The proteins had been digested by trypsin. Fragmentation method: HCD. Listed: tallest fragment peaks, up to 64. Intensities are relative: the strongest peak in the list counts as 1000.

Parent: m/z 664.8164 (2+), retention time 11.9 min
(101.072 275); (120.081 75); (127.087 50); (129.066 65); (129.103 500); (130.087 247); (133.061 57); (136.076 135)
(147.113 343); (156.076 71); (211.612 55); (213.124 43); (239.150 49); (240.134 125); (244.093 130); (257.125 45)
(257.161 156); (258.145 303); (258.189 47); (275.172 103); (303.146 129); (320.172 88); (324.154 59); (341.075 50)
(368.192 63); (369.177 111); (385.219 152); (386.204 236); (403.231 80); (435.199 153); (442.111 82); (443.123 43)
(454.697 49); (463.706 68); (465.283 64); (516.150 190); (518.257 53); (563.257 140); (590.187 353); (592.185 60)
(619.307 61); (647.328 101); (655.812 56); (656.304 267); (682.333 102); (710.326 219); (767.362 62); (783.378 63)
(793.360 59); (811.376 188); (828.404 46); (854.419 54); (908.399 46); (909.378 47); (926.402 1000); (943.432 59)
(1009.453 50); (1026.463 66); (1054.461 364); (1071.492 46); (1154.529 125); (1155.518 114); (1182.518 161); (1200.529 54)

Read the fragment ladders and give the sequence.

The precursor at m/z 664.8164 with charge 2+ has a neutral mass of 1327.618 Da.

y series, C-terminal residue first, counted from water plus a proton (19.018):
y1 147.113: +128.095 = K
y2 275.172: +128.059 = Q
y3 403.231: +128.059 = Q
y4 518.257: +115.026 = D
y5 619.307: +101.050 = T
y 1009.453: +390.146 = a gap (residues unknown)
From the last y ion up to MH+: 319.17 = a gap that may be R + Y (this step gives no order)

b ladder, starting at 1.007 for a proton, read from the N-terminus:
b2 320.172: +319.165 = a gap that may be R + Y (this step gives no order)
b3 435.199: +115.027 = D
b4 563.257: +128.058 = Q
b5 710.326: +147.069 = F
b6 811.376: +101.050 = T
b7 926.402: +115.026 = D
b8 1054.461: +128.059 = Q
b9 1182.518: +128.057 = Q
Difference between MH+ less water and the last b ion: 128.10 = K

From these steps alone: [319.165]DQFTDQQK.

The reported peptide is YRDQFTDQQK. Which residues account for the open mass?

319.165 Da is YR, whose residues add up to 319.164.
Calculated mass 1327.616 Da; observed 1327.618 Da.

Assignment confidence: 0.99
Peak labels: 926.402 (b7), 129.103 (y1-H2O), 1054.461 (b8), 147.113 (y1), 258.145 (y2-NH3), 101.072 (Imm-Q), 656.304 (prec-NH3^2), 130.087 (y1-NH3), 386.204 (y3-NH3), 710.326 (b5), 811.376 (b6), 1182.518 (b9), 257.161 (y2-H2O), 435.199 (b3), 385.219 (y3-H2O), 563.257 (b4), 136.076 (Imm-Y), 244.093 (internal-DQ), 303.146 (b2-NH3), 1154.529 (a9), 275.172 (y2), 682.333 (a5), 320.172 (b2), 403.231 (y3), 120.081 (Imm-F), 463.706 (b7^2), 1026.463 (a8), 783.378 (a6), 619.307 (y5), 793.360 (b6-H2O), 655.812 (prec-H2O^2), 518.257 (y4), 1009.453 (y8), 454.697 (b7-H2O^2), 909.378 (b7-NH3), 908.399 (b7-H2O), 257.125 (internal-QQ)